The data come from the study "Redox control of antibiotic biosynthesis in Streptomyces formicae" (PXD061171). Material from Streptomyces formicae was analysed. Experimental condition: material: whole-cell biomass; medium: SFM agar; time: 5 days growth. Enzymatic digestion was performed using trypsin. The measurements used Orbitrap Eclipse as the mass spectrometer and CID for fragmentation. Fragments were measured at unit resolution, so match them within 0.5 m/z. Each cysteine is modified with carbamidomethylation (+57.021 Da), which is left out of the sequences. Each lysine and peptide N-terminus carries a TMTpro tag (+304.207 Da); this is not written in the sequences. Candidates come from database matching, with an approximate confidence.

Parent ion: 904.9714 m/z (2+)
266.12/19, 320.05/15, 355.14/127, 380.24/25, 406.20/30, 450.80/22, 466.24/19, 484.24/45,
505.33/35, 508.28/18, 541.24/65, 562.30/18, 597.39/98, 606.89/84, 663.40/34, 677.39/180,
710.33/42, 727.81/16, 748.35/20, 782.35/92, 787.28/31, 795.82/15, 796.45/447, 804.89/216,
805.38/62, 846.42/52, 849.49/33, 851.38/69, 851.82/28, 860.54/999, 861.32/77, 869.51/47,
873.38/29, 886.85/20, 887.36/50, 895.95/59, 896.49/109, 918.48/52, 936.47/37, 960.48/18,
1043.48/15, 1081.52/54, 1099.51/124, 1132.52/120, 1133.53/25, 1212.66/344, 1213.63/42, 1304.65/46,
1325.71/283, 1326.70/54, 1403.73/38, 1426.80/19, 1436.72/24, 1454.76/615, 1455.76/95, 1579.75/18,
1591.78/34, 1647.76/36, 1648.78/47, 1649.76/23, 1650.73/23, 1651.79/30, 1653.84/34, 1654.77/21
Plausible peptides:
1. TVGDATSYILEHQA (99%)
Monoisotopic mass: 1807.9277 Da; Precursor mass error: +0.3 ppm; Bond coverage: 12 of 13; From protein: Acyl carrier protein (acpP, A0A291Q7K8); Observed mass: 1807.928 Da; Residues the ladder does not order: A5-T6
Fragment assignments:
  355.14 y3
  484.24 y4
  597.39 y5
  710.33 y6
  873.38 y7
  960.48 y8
  1132.52 y10
  1304.65 y12
  1403.73 y13
  406.20 b1
  505.33 b2
  562.30 b3
  677.39 b4
  849.49 b6
  936.47 b7
  1099.51 b8
  1212.66 b9
  1325.71 b10
  1454.76 b11
  1591.78 b12
  796.45 b12(2+)
  860.54 b13(2+)
  466.24 y4-H2O
  1043.48 y9-H2O
  918.48 b7-H2O
  1081.52 b8-H2O
  1436.72 b11-H2O
  895.95 precursor-H2O(2+)
  1133.53 y10 M+1
  1213.63 b9 M+1
  1326.70 b10 M+1
  1455.76 b11 M+1